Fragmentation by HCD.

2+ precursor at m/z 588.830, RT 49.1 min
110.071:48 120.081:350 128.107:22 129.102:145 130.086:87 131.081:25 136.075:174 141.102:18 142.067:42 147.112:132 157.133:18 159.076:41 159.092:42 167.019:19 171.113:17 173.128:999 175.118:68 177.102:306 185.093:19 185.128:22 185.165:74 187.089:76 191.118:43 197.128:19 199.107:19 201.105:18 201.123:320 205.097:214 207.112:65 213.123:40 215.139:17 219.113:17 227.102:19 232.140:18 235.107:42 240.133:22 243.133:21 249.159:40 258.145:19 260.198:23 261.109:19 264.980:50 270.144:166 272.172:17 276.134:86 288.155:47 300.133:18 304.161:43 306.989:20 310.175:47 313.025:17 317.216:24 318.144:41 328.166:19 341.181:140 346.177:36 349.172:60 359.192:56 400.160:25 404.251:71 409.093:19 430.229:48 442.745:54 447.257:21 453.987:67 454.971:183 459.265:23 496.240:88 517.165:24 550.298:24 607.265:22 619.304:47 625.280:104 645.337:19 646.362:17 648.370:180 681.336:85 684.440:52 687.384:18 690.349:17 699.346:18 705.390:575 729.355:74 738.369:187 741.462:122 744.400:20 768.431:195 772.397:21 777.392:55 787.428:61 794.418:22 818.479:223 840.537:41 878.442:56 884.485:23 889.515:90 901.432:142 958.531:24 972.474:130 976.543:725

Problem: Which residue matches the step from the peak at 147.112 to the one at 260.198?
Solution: Observed 113.086, residue mass 113.084, matched to leucine or isoleucine (L/I).

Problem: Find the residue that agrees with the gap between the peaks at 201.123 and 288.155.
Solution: A residue mass of 87.032, that of serine (S), matches the observed gap of 87.032.

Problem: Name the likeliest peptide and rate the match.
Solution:
* TVSAIGPFSGLK: probable

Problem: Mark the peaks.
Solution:
173.128	a2
976.543	y10
705.390	y7
120.081	F immonium
201.123	b2
818.479	y8
648.370	y6
270.144	b3-H2O
129.102	y1-H2O
341.181	b4-H2O
147.112	y1
889.515	y9
130.086	y1-NH3
404.251	y4
207.112	int FS-CO
359.192	b4
288.155	b3
235.107	int FS
159.076	int SA
131.081	int SA-CO
958.531	y10-H2O
317.216	y3
260.198	y2
240.133	int VSA-H2O
185.128	int AI
258.145	int VSA
157.133	int AI-CO
687.384	y7-H2O
171.113	int IG